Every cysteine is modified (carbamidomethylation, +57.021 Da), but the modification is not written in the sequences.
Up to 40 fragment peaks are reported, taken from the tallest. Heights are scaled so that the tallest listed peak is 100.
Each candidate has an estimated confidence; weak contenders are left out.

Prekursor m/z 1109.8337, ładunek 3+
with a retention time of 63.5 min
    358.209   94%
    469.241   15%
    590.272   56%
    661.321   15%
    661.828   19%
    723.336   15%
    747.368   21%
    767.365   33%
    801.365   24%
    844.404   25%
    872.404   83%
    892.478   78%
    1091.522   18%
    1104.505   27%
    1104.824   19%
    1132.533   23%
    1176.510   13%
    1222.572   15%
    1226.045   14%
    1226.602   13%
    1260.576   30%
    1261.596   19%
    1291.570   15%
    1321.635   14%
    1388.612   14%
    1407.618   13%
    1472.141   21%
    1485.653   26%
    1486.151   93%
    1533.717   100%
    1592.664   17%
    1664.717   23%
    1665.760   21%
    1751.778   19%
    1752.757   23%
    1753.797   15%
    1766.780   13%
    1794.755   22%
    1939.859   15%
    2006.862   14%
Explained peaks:
* 358.209 = y3 +PNK
* 747.368 = y6 +PYE
* 1091.522 = y9 +GRM
* 1222.572 = y10 +M
* 1321.635 = y11 +V
* 661.321 = y11^2+
* 1533.717 = y13 +PD
* 767.365 = y13^2+
* 1751.778 = y15 +SM
* 1939.859 = y17 +GM
* 590.272 = b5
* 801.365 = b7 +PN
* 872.404 = b8 +A
* 1132.533 = b10 +PY
* 1260.576 = b11 +Q
* 1388.612 = b12 +Q
* 723.336 = b13^2+ +G
* 1794.755 = b16 +MSM
* 2006.862 = b18 +PD
* 1485.653 = b26^2+
* 469.241 = y4-18
* 844.404 = a8
* 1766.780 = a16
* 661.828 = y11^2+ 13C
Peptide call: RNSMTPNAPYQQGMSMPDVMGRMPYEPNK, 0.99
Chemical formula: C139H219N41O44S5
Theoretical neutral mass: 3326.4763 Da
Explained intensity: 63%
Cleavages seen: 14 of 28

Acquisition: Source organism: Homo sapiens. Sample conditions: strain: U2OS; treatment: hydroxyurea; time: 24 h; extract: His10-SUMO-2 conjugate purification (denaturing). Protein cleavage by trypsin. These are HCD spectra.